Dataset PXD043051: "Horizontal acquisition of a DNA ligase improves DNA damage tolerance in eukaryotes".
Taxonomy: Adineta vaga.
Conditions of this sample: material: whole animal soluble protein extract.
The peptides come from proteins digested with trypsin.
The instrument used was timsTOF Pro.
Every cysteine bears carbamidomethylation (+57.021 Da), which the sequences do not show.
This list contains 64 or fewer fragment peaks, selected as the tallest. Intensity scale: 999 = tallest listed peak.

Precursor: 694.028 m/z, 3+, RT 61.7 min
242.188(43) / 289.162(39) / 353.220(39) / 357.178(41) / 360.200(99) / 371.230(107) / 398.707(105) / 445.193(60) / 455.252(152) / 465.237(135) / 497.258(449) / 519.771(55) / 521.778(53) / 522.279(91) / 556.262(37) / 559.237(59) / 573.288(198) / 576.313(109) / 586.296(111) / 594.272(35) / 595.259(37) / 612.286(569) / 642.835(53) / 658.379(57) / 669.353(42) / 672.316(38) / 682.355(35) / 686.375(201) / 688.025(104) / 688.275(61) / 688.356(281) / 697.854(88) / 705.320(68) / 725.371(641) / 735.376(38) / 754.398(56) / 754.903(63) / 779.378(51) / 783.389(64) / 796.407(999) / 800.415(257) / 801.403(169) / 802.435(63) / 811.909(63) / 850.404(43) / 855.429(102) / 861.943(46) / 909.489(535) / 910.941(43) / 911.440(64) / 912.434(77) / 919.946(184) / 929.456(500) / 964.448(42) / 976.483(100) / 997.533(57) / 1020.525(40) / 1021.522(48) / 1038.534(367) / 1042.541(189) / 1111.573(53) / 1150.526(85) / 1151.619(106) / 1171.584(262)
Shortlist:
- KLESDINELEIALDHANR (0.99)
Chemical formula: C88H146N26O32; Intensity explained: 90%; Bonds covered: 16 of 17; Residues the ladder does not order: N17-R18
What each peak is:
242.19: b2
289.16: y2
353.22: b3-18
357.18: int(INE)
360.20: y3
371.23: b3
398.71: y7^2+
445.19: int(LESD)
455.25: y8^2+
465.24: b8^2+
497.26: y4
519.77: y9^2+
521.78: b9^2+
556.26: b5-17
573.29: b5
576.31: y10^2+
586.30: b10^2+
594.27: y5-18
595.26: y5-17
612.29: y5
642.84: b11^2+
658.38: a6
669.35: b6-17
686.38: b6
688.03: precursor-18^3+
688.36: precursor-17^3+
697.85: y12^2+
725.37: y6
754.40: y13^2+
754.90: y13^2+ 13C
779.38: y7-17
783.39: b7-17
796.41: y7
800.42: b7
811.91: y14^2+
855.43: y15^2+
909.49: y8
910.94: y16-18^2+
911.44: b8-18
912.43: b8-17
919.95: y16^2+
929.46: b8
976.48: y17^2+
1020.53: y9-18
1021.52: y9-18 13C
1038.53: y9
1042.54: b9
1151.62: y10
1171.58: b10